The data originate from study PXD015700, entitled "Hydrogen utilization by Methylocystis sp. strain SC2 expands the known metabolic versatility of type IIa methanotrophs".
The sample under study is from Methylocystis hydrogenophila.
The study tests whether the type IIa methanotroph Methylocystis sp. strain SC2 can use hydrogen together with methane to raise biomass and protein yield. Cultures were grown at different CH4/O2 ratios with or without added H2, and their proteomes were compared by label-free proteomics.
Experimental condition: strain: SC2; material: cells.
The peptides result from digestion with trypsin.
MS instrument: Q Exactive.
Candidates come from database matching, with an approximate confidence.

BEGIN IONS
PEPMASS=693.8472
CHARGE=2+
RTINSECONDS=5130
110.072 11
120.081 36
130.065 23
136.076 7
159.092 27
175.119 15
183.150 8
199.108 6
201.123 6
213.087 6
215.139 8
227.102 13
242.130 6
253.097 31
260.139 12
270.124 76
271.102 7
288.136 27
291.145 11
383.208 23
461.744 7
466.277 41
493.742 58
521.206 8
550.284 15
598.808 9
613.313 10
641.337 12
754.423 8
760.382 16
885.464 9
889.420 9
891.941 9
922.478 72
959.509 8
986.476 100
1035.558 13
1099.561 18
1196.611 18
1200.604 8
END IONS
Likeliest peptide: WTLPEFM(+15.99)PPPR
Estimated probability: 99%
Modifications: oxidation on M7 | Precursor error: -0.2 ppm | Matched intensity: 77% | From protein: Di-heme enzyme (F7D13_10785, A0ABX6EK03) | Protein positions: 32-42 | Order not shown by the fragments: none
Fragment ions: 175.119: y1+, 466.277: y4+, 613.313: y5+, 760.382: y6+, 889.420: y7+, 986.476: y8+, 493.742: y8++, 1099.561: y9+, 550.284: y9++, 1200.604: y10+, 288.136: b2+, 922.478: y8-CH4SO+, 461.744: y8-CH4SO++, 1035.558: y9-CH4SO+, 270.124: b2-H2O+, 383.208: b3-H2O+, 260.139: a2+, 199.108: int(PE-CO), 215.139: int(TL), 227.102: int(PE), 521.206: int(PEFM(+15.99)), 120.081: Imm-F, 159.092: Imm-W